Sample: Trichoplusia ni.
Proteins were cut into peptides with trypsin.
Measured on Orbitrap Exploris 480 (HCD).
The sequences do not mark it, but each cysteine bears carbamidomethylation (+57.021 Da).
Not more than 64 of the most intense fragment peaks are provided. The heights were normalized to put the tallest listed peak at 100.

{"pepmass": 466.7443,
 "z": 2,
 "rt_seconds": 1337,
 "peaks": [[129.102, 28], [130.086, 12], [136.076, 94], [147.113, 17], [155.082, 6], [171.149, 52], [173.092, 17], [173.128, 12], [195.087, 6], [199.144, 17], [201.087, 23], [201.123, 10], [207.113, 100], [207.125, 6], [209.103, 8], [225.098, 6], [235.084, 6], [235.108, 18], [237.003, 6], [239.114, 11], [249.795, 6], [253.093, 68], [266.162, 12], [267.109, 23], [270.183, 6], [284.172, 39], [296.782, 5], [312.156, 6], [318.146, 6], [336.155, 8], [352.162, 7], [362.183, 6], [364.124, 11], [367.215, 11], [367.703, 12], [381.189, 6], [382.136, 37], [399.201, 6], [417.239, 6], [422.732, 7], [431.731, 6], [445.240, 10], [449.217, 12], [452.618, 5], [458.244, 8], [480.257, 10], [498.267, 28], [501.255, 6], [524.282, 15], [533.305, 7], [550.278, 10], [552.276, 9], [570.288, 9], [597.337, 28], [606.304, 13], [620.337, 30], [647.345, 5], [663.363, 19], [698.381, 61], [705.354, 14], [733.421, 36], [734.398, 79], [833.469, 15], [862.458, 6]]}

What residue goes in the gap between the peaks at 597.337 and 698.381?
gap=101.044; residue=threonine (T); residue mass=101.048

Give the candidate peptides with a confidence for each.
#1 AYTVVDHK 99%

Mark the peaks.
147.113 → y1
284.172 → y2
399.201 → y3
498.267 → y4
597.337 → y5
698.381 → y6
235.108 → b2
336.155 → b3
129.102 → y1-H2O
130.086 → y1-NH3
266.162 → y2-H2O
381.189 → y3-H2O
480.257 → y4-H2O
318.146 → b3-H2O
207.113 → a2
352.162 → int. VDH
136.076 → immonium Y